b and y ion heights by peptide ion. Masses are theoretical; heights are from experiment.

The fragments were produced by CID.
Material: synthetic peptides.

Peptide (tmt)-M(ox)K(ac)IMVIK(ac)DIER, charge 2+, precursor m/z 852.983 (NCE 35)
304.1616 ... 4 "y2"
377.2056 ... 14 "b1"
417.2456 ... 100 "y3"
445.7557 ... 1 "b5^2+"
457.7689 ... 3 "y7^2+"
502.2977 ... 2 "b6^2+"
532.2725 ... 20 "y4"
547.3112 ... 15 "b2"
587.3505 ... 1 "b7^2+"
644.8640 ... 2 "b8^2+"
660.3952 ... 22 "b3"
664.8840 ... 2 "y10^2+"
701.4060 ... 3 "b9^2+"
702.3781 ... 24 "y5"
765.9273 ... 2 "b10^2+"
791.4357 ... 21 "b4"
815.4622 ... 25 "y6"
890.5041 ... 25 "b5"
914.5306 ... 29 "y7"
1003.5881 ... 27 "b6"
1045.5710 ... 50 "y8"
1158.6552 ... 29 "y9"
1173.6937 ... 11 "b7"
1288.7206 ... 40 "b8"
1328.7606 ... 25 "y10"
1401.8047 ... 5 "b9"
1530.8473 ... 15 "b10"

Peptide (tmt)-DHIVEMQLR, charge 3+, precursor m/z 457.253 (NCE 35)
175.1190 ... 3 "y1"
241.6317 ... 9 "b2^2+"
274.1547 ... 1 "y4^2+"
288.2030 ... 5 "y2"
298.1737 ... 59 "b3^2+"
338.6760 ... 6 "y5^2+"
345.1971 ... 5 "b1"
347.7079 ... 46 "b4^2+"
388.2102 ... 11 "y6^2+"
412.2292 ... 30 "b5^2+"
416.2616 ... 11 "y3"
444.7522 ... 6 "y7^2+"
477.7495 ... 4 "b6^2+"
482.2561 ... 100 "b2"
513.2817 ... 1 "y8^2+"
541.7787 ... 6 "b7^2+"
547.3021 ... 31 "y4"
595.3401 ... 32 "b3"
598.3207 ... 2 "b8^2+"
676.3447 ... 83 "y5"
694.4086 ... 2 "b4"
775.4131 ... 49 "y6"
888.4971 ... 1 "y7"

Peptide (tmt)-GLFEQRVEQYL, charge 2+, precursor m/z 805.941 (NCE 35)
287.1917 ... 9 "b1"
295.1652 ... 4 "y2"
400.2757 ... 20 "b2"
423.2238 ... 1 "y3"
480.7769 ... 22 "b6^2+"
530.3110 ... 10 "b7^2+"
547.3442 ... 27 "b3"
594.8323 ... 55 "b8^2+"
651.3348 ... 4 "y5"
658.8616 ... 100 "b9^2+"
676.3867 ... 85 "b4"
740.3933 ... 52 "b10^2+"
807.4359 ... 2 "y6"
935.4945 ... 67 "y7"
960.5464 ... 5 "b6"
1059.6149 ... 4 "b7"
1064.5371 ... 12 "y8"
1188.6575 ... 11 "b8"
1211.6055 ... 23 "y9"
1316.7161 ... 6 "b9"
1324.6896 ... 7 "y10"

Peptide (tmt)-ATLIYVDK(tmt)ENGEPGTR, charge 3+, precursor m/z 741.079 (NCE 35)
301.2073 ... 6 "b1"
402.2550 ... 5 "b2"
430.2408 ... 60 "y4"
515.3391 ... 11 "b3"
559.2834 ... 2 "y5"
608.8278 ... 84 "y9^2+"
616.3049 ... 3 "y6"
628.4232 ... 16 "b4"
666.3412 ... 5 "y10^2+"
681.9235 ... 8 "b8^2+"
715.8755 ... 4 "y11^2+"
730.3478 ... 8 "y7"
746.4448 ... 6 "b9^2+"
791.4865 ... 8 "b5"
797.4072 ... 10 "y12^2+"
803.4662 ... 9 "b10^2+"
831.9770 ... 9 "b11^2+"
853.9492 ... 7 "y13^2+"
859.3904 ... 3 "y8"
890.5549 ... 5 "b6"
896.4983 ... 100 "b12^2+"
910.4912 ... 6 "y14^2+"
945.0247 ... 1 "b13^2+"
961.0151 ... 16 "y15^2+"
973.5354 ... 3 "b14^2+"
1005.5818 ... 37 "b7"
1024.0592 ... 14 "b15^2+"
1216.6483 ... 3 "y9"
1331.6753 ... 1 "y10"
1491.8823 ... 1 "b9"

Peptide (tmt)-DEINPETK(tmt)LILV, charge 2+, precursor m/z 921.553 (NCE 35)
345.1971 ... 5 "b1"
474.2397 ... 7 "b2"
587.3238 ... 5 "b3"
684.9368 ... 4 "y10^2+"
693.3875 ... 17 "b8^2+"
701.3668 ... 17 "b4"
749.9295 ... 55 "b9^2+"
798.4195 ... 5 "b5"
806.4716 ... 100 "b10^2+"
814.5963 ... 3 "y5"
863.0135 ... 64 "b11^2+"
927.4621 ... 2 "b6"
1028.5098 ... 1 "b7"
1141.7394 ... 13 "y8"
1255.7823 ... 6 "y9"
1368.8663 ... 4 "y10"
1497.9089 ... 3 "y11"
1498.8517 ... 2 "b9"

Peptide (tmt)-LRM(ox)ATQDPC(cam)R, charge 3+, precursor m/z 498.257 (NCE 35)
432.2024 ... 75 "y3"
499.3554 ... 15 "b2"
531.2842 ... 100 "b7^2+"
659.8259 ... 2 "b9^2+"

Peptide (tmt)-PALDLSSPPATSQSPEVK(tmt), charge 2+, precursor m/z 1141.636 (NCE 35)
376.2757 ... 8 "y1"
398.2601 ... 8 "b2"
475.3441 ... 8 "y2"
511.3441 ... 9 "b3"
626.3711 ... 60 "b4"
685.3799 ... 6 "y11^2+"
701.4395 ... 29 "y4"
739.4551 ... 24 "b5"
788.4716 ... 15 "y5"
826.4872 ... 31 "b6"
886.4674 ... 3 "y15^2+"
913.5192 ... 52 "b7"
916.5301 ... 4 "y6"
1003.5621 ... 13 "y7"
1010.5720 ... 3 "b8"
1104.6099 ... 11 "y8"
1175.6470 ... 5 "y9"
1178.6619 ... 6 "b10"
1272.6997 ... 13 "y10"
1279.7096 ... 6 "b11"
1366.7416 ... 2 "b12"
1369.7524 ... 100 "y11"
1456.7845 ... 22 "y12"
1494.8002 ... 6 "b13"
1543.8165 ... 16 "y13"
1581.8322 ... 10 "b14"
1656.9006 ... 20 "y14"
1771.9275 ... 6 "y15"
1807.9275 ... 4 "b16"
1885.0116 ... 2 "y16"
1906.9960 ... 7 "b17"

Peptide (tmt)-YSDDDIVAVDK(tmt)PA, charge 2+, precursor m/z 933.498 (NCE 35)
393.2336 ... 5 "b1"
480.2656 ... 3 "b2"
544.3656 ... 49 "y3"
595.2925 ... 28 "b3"
659.3926 ... 15 "y4"
710.3195 ... 34 "b4"
758.4610 ... 12 "y5"
825.3464 ... 64 "b5"
829.4981 ... 19 "y6"
840.4482 ... 100 "b11^2+"
888.9746 ... 4 "b12^2+"
938.4305 ... 14 "b6"
1037.4989 ... 26 "b7"
1041.6505 ... 26 "y8"
1108.5360 ... 18 "b8"
1156.6775 ... 19 "y9"
1207.6044 ... 14 "b9"
1271.7045 ... 16 "y10"
1322.6313 ... 83 "b10"
1386.7314 ... 2 "y11"
1473.7634 ... 5 "y12"

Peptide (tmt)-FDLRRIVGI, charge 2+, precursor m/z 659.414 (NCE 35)
357.2427 ... 6 "y6^2+"
377.2386 ... 7 "b1"
381.2290 ... 1 "b4^2+"
413.7847 ... 23 "y7^2+"
459.2796 ... 14 "b5^2+"
471.2982 ... 5 "y8^2+"
492.2656 ... 100 "b2"
515.8216 ... 6 "b6^2+"
557.3770 ... 16 "y5"
565.3558 ... 11 "b7^2+"
593.8665 ... 50 "b8^2+"
605.3496 ... 5 "b3"
713.4781 ... 11 "y6"
761.4507 ... 6 "b4"
826.5621 ... 71 "y7"
941.5891 ... 4 "y8"
1030.6359 ... 1 "b6"

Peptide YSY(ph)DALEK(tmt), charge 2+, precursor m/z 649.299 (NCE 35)
251.1026 ... 3 "b2"
345.2234 ... 3 "y4^2+"
376.2757 ... 68 "y1"
494.1323 ... 8 "b3"
505.3183 ... 100 "y2"
524.2517 ... 3 "y6^2+"
567.7677 ... 5 "y7^2+"
609.1592 ... 31 "b4"
618.4024 ... 67 "y3"
680.1964 ... 16 "b5"
689.4395 ... 19 "y4"
793.2804 ... 20 "b6"
804.4664 ... 14 "y5"
922.3230 ... 23 "b7"
1047.4961 ... 9 "y6"

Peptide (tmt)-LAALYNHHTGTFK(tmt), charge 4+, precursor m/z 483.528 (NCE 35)
262.1757 ... 23 "y2^2+"
312.6996 ... 7 "y3^2+"
341.2103 ... 2 "y4^2+"
343.2543 ... 7 "b1"
352.8644 ... 3 "y7^3+"
376.2757 ... 100 "y1"
383.8837 ... 6 "b8^3+"
390.8788 ... 3 "y8^3+"
391.7341 ... 6 "y5^2+"
414.2914 ... 49 "b2"
417.5663 ... 19 "b9^3+"
436.5735 ... 33 "b10^3+"
445.2332 ... 29 "y9^3+"
460.2636 ... 19 "y6^2+"
470.2560 ... 70 "b11^3+"
485.3285 ... 12 "b3"
506.7925 ... 9 "b7^2+"
519.2788 ... 30 "b12^3+"
523.3442 ... 60 "y2"
528.7930 ... 21 "y7^2+"
530.2859 ... 5 "y12^3+"
575.3220 ... 72 "b8^2+"
585.8145 ... 46 "y8^2+"
598.4125 ... 80 "b4"
624.3918 ... 16 "y3"
625.8458 ... 19 "b9^2+"
654.3565 ... 21 "b10^2+"
667.3462 ... 57 "y9^2+"
681.4133 ... 10 "y4"
704.8804 ... 26 "b11^2+"
723.8882 ... 3 "y10^2+"
761.4759 ... 8 "b5"
778.4146 ... 5 "b12^2+"
782.4610 ... 4 "y5"
875.5188 ... 4 "b6"
919.5199 ... 3 "y6"
1012.5778 ... 4 "b7"

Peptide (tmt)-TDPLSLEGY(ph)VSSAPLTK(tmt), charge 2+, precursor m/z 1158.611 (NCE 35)
331.2179 ... 2 "b1"
376.2757 ... 12 "y1"
446.2448 ... 100 "b2"
477.3234 ... 15 "y2"
543.2976 ... 2 "b3"
590.4075 ... 2 "y3"
656.3817 ... 19 "b4"
687.4603 ... 100 "y4"
743.4137 ... 12 "b5"
758.4974 ... 24 "y5"
845.5294 ... 16 "y6"
856.4977 ... 24 "b6"
887.4655 ... 1 "y14^2+"
932.5614 ... 33 "y7"
935.9919 ... 2 "y15^2+"
985.5403 ... 46 "b7"
993.5054 ... 1 "y16^2+"
1031.6299 ... 20 "y8"
1042.5618 ... 8 "b8"
1274.6595 ... 5 "y9"
1285.5914 ... 17 "b9"
1331.6809 ... 35 "y10"
1384.6599 ... 21 "b10"
1460.7235 ... 16 "y11"
1471.6919 ... 3 "b11"
1558.7239 ... 3 "b12"
1573.8076 ... 9 "y12"
1629.7611 ... 16 "b13"
1660.8396 ... 15 "y13"
1773.9237 ... 12 "y14"
1839.8978 ... 7 "b15"
1870.9764 ... 74 "y15"
1940.9456 ... 2 "b16"
1986.0034 ... 4 "y16"

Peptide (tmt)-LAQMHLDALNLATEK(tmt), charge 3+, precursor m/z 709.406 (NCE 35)
343.2543 ... 1 "b1"
376.2757 ... 39 "y1"
405.7283 ... 18 "b5^2+"
414.2914 ... 3 "b2"
462.2704 ... 13 "b6^2+"
505.3183 ... 35 "y2"
519.7838 ... 3 "b7^2+"
542.3500 ... 5 "b3"
606.3660 ... 95 "y3"
668.8658 ... 94 "b10^2+"
673.3904 ... 10 "b4"
677.4031 ... 100 "y4"
725.4079 ... 87 "b11^2+"
760.9265 ... 59 "b12^2+"
790.4872 ... 25 "y5"
792.9345 ... 3 "y12^2+"
810.4493 ... 9 "b5"
811.4503 ... 30 "b13^2+"
875.9716 ... 42 "b14^2+"
904.5301 ... 39 "y6"
923.5334 ... 4 "b6"
1017.6142 ... 8 "y7"
1038.5604 ... 3 "b7"
1088.6512 ... 5 "y8"
1109.5975 ... 3 "b8"
1203.6782 ... 6 "y9"
1222.6815 ... 3 "b9"

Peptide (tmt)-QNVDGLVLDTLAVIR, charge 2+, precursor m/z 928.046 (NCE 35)
358.2288 ... 9 "b1"
387.2714 ... 1 "y3"
458.3085 ... 2 "y4"
472.2717 ... 13 "b2"
571.3401 ... 13 "b3"
642.8797 ... 6 "y12^2+"
672.4403 ... 73 "y6"
686.3671 ... 79 "b4"
743.3885 ... 8 "b5"
787.4672 ... 7 "y7"
856.4726 ... 23 "b6"
900.5513 ... 15 "y8"
955.5410 ... 22 "b7"
999.6197 ... 13 "y9"
1068.6251 ... 10 "b8"
1112.7037 ... 4 "y10"
1169.7252 ... 100 "y11"
1183.6520 ... 56 "b9"
1284.6997 ... 28 "b10"
1383.8206 ... 9 "y13"
1397.7838 ... 2 "b11"
1468.8209 ... 6 "b12"
1497.8635 ... 17 "y14"
1567.8893 ... 6 "b13"
1680.9734 ... 7 "b14"